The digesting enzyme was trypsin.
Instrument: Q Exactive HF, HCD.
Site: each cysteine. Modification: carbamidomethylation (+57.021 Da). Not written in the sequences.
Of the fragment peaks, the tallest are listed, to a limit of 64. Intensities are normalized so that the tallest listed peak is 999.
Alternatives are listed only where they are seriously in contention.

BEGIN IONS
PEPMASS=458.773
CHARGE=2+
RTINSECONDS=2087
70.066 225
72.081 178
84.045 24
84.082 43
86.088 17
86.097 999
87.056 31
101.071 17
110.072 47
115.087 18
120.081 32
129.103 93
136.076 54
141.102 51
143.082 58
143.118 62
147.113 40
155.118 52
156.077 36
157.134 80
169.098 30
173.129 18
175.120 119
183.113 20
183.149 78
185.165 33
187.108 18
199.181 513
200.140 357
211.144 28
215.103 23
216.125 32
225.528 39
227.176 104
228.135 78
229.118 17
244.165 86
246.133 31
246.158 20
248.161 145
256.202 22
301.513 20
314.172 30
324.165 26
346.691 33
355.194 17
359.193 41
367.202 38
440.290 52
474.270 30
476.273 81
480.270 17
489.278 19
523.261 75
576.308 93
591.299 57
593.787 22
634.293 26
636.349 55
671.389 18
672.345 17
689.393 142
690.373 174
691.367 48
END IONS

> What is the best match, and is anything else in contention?
LIVDVETK
Estimated probability: 0.99
Runners-up: none

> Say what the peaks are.
72.081 (V immonium), 84.045 (E-H2O immonium), 84.082 (K-NH3 immonium), 86.097 (L/I immonium), 129.103 (y1-H2O), 147.113 (y1), 187.108 (int VD-CO), 199.181 (a2), 215.103 (int VD), 227.176 (b2), 229.118 (int VE), 248.161 (y2), 314.172 (int VDV), 359.193 (y3-H2O), 476.273 (y4), 591.299 (y5), 690.373 (y6)

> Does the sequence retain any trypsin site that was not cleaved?
No missed cleavages.